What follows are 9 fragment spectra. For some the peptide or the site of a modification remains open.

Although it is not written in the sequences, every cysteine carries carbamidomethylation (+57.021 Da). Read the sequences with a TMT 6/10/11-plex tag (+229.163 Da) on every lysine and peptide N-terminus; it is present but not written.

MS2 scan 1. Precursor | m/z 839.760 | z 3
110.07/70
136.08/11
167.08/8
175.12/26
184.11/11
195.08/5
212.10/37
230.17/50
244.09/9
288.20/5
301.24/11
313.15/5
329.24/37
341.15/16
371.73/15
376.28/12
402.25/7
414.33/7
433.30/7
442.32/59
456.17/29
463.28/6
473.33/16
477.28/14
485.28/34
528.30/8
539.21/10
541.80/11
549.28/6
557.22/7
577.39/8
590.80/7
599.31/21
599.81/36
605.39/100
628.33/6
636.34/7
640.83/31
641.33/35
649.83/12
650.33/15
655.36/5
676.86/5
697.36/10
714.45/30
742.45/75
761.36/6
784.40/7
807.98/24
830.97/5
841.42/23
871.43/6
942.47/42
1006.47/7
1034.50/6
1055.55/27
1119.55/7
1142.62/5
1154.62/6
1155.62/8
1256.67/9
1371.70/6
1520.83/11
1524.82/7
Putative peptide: VIYHPNEDTVITGSPDM(ox)NIR selected as M+1 - confident
PTMs: oxidation on M17
Bond coverage: 15 of 19
Order not fixed by the main ion series: P5-N6, T12-S14, P15-D16
What each peak is: 605.39 b3; 742.45 b4; 110.07 immonium H; 442.32 b2; 230.17 intact tag; 942.47 y9-CH4SO; 329.24 b1; 212.10 internal PN; 599.81 b8 2+ isotope; 641.33 b9-H2O 2+ isotope; 485.28 y4-CH4SO; 640.83 b9-H2O 2+; 714.45 a4; 456.17 internal PNED; 1055.55 y10-CH4SO; 175.12 y1; 841.42 y8-CH4SO; 599.31 b8 2+; 341.15 internal PNE; 371.73 b4 2+; 650.33 b9 2+ isotope; 477.28 b6 2+; 649.83 b9 2+; 301.24 a1; 541.80 b7 2+; 136.08 immonium Y; 184.11 internal PN-CO; 697.36 y6-CH4SO; 244.09 internal NE; 1155.62 y11-CH4SO isotope; 577.39 a3; 784.40 y7-CH4SO; 1119.55 y10; 557.22 internal PNEDT; 414.33 a2; 590.80 b8-NH3 2+; 402.25 y3; 1006.47 y9; 1154.62 y11-CH4SO; 761.36 y6; 549.28 y4; 288.20 y2

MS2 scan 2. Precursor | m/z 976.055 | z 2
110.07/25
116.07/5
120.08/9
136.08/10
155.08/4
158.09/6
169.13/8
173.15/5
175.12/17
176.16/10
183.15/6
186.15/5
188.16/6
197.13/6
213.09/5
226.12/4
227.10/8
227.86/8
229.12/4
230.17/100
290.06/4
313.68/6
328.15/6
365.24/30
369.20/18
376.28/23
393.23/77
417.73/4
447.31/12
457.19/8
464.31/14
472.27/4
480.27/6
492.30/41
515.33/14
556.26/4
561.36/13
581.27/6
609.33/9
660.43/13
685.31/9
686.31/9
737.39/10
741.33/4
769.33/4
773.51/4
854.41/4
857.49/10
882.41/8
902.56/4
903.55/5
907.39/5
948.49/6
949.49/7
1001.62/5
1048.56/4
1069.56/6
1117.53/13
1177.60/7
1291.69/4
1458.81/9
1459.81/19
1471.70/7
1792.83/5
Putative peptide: YVPETEVEIVNAK selected as M+2 - confident
PTMs: only the fixed ones
Bond coverage: 9 of 12
Order not fixed by the main ion series: P3-E6
What each peak is: 230.17 intact tag; 393.23 b1; 492.30 b2; 365.24 a1; 376.28 y1; 464.31 a2; 561.36 y3; 660.43 y4; 447.31 y2; 136.08 immonium Y; 686.31 internal PETEVE isotope; 685.31 internal PETEVE; 457.19 internal PETE; 949.49 b6 isotope; 948.49 b6; 328.15 internal PET; 903.55 y6 isotope; 1001.62 y7; 773.51 y5; 556.26 internal PETEV; 902.56 y6

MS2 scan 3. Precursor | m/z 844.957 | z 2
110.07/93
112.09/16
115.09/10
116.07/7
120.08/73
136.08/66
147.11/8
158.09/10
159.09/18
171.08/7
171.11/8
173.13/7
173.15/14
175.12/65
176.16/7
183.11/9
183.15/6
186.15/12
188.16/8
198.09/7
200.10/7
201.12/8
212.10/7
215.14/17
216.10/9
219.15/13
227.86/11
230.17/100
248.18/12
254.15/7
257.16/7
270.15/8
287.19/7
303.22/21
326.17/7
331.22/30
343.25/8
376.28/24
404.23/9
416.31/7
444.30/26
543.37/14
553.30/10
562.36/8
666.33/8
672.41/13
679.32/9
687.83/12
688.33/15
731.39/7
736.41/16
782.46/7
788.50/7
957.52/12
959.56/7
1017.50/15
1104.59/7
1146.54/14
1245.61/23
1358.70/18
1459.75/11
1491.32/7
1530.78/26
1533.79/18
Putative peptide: TIVEGNNFYFVR selected as M+1 - confident
PTMs: only the fixed ones
Bond coverage: 7 of 11
Order not fixed by the main ion series: G5-N7, Y9-V11
What each peak is: 230.17 intact tag; 120.08 immonium F; 136.08 immonium Y; 175.12 y1; 331.22 b1; 444.30 b2; 303.22 a1; 112.09 immonium R-NH3; 543.37 b3; 672.41 b4; 957.52 b7; 158.09 y1-NH3; 404.23 y3-NH3; 1104.59 b8; 257.16 y2-NH3; 731.39 y5; 416.31 a2

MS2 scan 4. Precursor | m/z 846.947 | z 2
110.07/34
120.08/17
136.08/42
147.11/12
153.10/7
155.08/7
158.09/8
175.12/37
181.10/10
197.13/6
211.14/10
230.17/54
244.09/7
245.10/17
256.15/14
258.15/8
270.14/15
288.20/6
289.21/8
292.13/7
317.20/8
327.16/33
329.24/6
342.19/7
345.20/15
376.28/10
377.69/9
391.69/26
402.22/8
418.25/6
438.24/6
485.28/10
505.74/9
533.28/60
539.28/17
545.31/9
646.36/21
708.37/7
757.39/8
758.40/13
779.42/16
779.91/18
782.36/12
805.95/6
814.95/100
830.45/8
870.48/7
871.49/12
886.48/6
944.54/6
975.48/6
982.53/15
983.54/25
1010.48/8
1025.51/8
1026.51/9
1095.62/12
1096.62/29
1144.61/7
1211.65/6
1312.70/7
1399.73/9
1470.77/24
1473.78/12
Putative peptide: STDLPSLAENM(ox)LR selected as M+1 - confident
PTMs: oxidation on M11
Bond coverage: 7 of 12
Order not fixed by the main ion series: P5-S6, L7-M11
What each peak is: 533.28 b3; 230.17 intact tag; 175.12 y1; 1096.62 y10-CH4SO isotope; 983.54 y9-CH4SO isotope; 646.36 b4; 982.53 y9-CH4SO; 1095.62 y10-CH4SO; 485.28 y4-CH4SO; 317.20 b1; 289.21 a1; 830.45 b6; 158.09 y1-NH3; 288.20 y2; 418.25 b2

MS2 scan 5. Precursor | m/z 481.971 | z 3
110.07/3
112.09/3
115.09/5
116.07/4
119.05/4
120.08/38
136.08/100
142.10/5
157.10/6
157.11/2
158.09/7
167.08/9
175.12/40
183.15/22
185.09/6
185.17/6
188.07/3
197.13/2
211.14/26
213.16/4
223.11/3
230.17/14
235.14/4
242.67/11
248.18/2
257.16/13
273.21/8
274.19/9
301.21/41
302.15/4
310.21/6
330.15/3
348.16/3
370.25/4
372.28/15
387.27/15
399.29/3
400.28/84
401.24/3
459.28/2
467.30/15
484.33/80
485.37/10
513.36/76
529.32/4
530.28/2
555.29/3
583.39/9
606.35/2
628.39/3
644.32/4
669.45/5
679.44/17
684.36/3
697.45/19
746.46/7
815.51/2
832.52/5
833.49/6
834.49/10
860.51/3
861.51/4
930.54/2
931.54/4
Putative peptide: AVIPSYVPLVR selected as M+1 - confident
PTMs: only the fixed ones
Bond coverage: 10 of 10
Order not fixed by the main ion series: none
What each peak is: 136.08 immonium Y; 400.28 b2; 484.33 y4; 513.36 b3; 301.21 b1; 175.12 y1; 211.14 internal IP; 183.15 internal IP-CO; 697.45 b5; 679.44 b5-H2O; 372.28 a2; 467.30 y4-NH3; 387.27 y3; 230.17 intact tag; 257.16 y2-NH3; 242.67 y4 2+; 485.37 a3; 834.49 y7 isotope; 274.19 y2; 583.39 y5; 167.08 internal PS-H2O; 273.21 a1; 158.09 y1-NH3; 746.46 y6; 833.49 y7; 185.09 internal PS; 310.21 internal VIP; 157.10 internal PS-CO; 185.17 internal VI-CO; 832.52 a6; 669.45 a5; 931.54 y8 isotope; 213.16 internal VI; 370.25 y3-NH3; 861.51 b6 isotope; 330.15 internal PSY-H2O; 112.09 immonium R-NH3; 860.51 b6; 348.16 internal PSY; 157.11 y1-H2O; 930.54 y8; 197.13 internal VP

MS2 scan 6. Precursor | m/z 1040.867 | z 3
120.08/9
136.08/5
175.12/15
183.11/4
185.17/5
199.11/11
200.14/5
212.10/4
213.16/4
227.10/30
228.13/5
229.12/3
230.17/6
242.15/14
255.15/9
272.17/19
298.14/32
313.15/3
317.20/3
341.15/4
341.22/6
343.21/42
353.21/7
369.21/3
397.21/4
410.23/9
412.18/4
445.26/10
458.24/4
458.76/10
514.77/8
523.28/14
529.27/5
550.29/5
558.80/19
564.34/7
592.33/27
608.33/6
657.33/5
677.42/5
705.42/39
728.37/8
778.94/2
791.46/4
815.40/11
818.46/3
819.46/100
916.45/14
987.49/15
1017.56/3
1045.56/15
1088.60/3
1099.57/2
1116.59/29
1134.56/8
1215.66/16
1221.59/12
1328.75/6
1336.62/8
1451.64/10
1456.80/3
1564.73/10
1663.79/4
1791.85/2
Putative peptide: SQFINPEAVLQVLDDSFATSAQADAPR selected as M+1 - confident
PTMs: only the fixed ones
Bond coverage: 25 of 26
Order not fixed by the main ion series: P6-E7
What each peak is: 819.46 b5; 343.21 y3; 705.42 b4; 298.14 internal PEA; 227.10 internal PE; 1116.59 b8; 592.33 b3; 272.17 y2; 1215.66 b9; 1045.56 b7; 987.49 y10; 175.12 y1; 242.15 internal LQ; 916.45 y9; 1221.59 y12; 199.11 internal PE-CO; 815.40 y8; 445.26 b2; 1451.64 y14; 1564.73 y15; 120.08 immonium F; 255.15 y2-NH3; 1336.62 y13; 728.37 y7; 1134.56 y11; 564.34 a3; 230.17 intact tag; 341.22 internal VLQ; 1328.75 b10; 529.27 y5; 657.33 y6; 228.13 internal IN; 677.42 a4; 185.17 internal VL-CO; 200.14 internal IN-CO; 458.24 y4; 341.15 internal NPE; 213.16 internal VL; 212.10 internal NP; 412.18 internal NPEA; 1663.79 y16; 791.46 a5; 397.21 internal PEAV; 229.12 internal LD; 1456.80 b11; 1017.56 a7; 317.20 b1; 1088.60 a8; 1791.85 y17; 1099.57 b8-NH3

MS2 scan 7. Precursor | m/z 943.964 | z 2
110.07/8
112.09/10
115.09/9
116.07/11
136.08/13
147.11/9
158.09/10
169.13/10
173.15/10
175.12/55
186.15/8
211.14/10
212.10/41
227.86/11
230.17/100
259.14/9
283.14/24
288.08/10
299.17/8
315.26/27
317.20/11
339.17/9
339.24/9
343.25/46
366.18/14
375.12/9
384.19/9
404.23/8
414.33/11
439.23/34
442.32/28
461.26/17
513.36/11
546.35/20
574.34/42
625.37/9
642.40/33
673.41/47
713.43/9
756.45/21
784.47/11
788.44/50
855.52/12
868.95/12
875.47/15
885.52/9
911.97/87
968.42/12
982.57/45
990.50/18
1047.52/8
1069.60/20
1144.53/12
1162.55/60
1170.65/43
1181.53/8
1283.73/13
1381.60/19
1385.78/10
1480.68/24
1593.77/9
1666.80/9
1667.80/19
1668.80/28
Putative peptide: LVAENVSNEM(ox)DYTR selected as M+1 - confident
PTMs: oxidation on M10
Bond coverage: 7 of 13
Order not fixed by the main ion series: E4-N5, S7-D11, Y12-T13
What each peak is: 230.17 intact tag; 175.12 y1; 343.25 b1; 439.23 y3; 442.32 b2; 315.26 a1; 756.45 b5; 136.08 immonium Y; 855.52 b6; 414.33 a2; 513.36 b3; 158.09 y1-NH3; 112.09 immonium R-NH3; 259.14 y2-NH3

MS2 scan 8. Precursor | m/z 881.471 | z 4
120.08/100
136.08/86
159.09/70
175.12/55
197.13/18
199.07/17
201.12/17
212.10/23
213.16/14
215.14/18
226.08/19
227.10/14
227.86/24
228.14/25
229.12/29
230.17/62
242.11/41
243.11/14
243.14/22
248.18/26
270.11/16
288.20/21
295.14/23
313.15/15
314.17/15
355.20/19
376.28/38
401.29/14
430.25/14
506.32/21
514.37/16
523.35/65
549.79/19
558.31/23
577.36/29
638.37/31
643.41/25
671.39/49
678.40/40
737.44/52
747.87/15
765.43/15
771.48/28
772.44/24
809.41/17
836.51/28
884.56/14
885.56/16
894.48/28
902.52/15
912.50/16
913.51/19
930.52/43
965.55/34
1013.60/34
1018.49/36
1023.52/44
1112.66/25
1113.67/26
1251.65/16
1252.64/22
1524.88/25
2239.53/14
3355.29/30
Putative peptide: YLATSEEIDNQYINLPN(deam)TVVELQELILR selected as M+2 - leaning; YLATSEEIDN(deam)QYINLPNTVVELQELILR selected as M+2 - doubtful; YLATSEEIDNQYIN(deam)LPNTVVELQELILR selected as M+2 - doubtful; YLATSEEIDNQ(deam)YINLPNTVVELQELILR selected as M+2 - doubtful
What each peak is under the best match: 136.08 immonium Y; 230.17 intact tag; 175.12 y1; 737.44 a5; 1023.52 b7; 678.40 b4; 1013.60 y8; 577.36 b3; 894.48 b6; 771.48 y6; 1113.67 y9 isotope; 1112.66 y9; 1524.88 y13; 643.41 y5; 506.32 b2; 288.20 y2; 514.37 y4; 885.56 y7 isotope; 765.43 b5; 884.56 y7; 401.29 y3

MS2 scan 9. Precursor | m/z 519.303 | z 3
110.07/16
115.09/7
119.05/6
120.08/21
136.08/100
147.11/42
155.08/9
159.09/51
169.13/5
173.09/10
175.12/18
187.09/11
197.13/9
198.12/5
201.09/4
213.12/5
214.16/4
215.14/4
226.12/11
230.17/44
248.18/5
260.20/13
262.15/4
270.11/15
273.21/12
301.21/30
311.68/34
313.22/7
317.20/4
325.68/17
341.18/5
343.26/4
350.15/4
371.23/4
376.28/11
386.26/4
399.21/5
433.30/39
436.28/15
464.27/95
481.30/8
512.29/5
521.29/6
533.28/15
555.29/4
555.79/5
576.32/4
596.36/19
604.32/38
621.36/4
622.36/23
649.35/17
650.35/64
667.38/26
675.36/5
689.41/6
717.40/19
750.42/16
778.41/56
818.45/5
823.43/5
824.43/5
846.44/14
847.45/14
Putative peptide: SSEALEIYGK selected as M+1 - fairly confident
PTMs: only the fixed ones
Bond coverage: 8 of 9
Order not fixed by the main ion series: S2-E3
What each peak is: 136.08 immonium Y; 230.17 intact tag; 433.30 y2; 604.32 b4; 596.36 y3; 717.40 b5; 533.28 b3; 847.45 b6 isotope; 846.44 b6; 376.28 y1; 689.41 a5; 818.45 a6; 576.32 a4; 317.20 b1

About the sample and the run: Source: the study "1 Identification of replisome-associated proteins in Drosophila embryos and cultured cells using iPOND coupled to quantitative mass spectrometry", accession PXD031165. This one is from Drosophila melanogaster. Sample details: extract: iPOND streptavidin pull-down of EdU-labelled nascent chromatin; multiplexed conditions: EdU pulse and thymidine chase replicates. The digestion used trypsin. Fragmentation was done with HCD.